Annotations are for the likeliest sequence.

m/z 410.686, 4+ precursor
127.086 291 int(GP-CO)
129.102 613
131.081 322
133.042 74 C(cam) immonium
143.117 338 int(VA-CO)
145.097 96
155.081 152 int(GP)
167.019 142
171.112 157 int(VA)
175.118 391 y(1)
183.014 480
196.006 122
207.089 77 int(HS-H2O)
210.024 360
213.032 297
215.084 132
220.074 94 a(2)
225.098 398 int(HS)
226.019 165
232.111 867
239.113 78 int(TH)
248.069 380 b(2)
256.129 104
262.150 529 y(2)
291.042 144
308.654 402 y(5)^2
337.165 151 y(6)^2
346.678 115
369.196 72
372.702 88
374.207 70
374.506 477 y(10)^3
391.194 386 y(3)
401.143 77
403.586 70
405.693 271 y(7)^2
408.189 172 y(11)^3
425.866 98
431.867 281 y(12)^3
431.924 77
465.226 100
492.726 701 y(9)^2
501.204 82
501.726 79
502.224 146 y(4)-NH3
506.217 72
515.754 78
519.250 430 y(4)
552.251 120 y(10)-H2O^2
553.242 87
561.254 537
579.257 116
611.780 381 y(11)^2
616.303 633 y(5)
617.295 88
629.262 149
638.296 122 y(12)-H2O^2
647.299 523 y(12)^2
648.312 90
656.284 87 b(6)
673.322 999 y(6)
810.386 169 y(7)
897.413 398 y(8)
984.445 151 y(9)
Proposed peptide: SC(cam)VATHSSHGPQESR
Est. probability: 0.99
Explained intensity: 62%
Cleavages seen: 13 of 14
Taxon: Homo sapiens
Neutral mass: 1638.715 Da

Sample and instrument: Species sampled: Homo sapiens. The fragmentation method was HCD.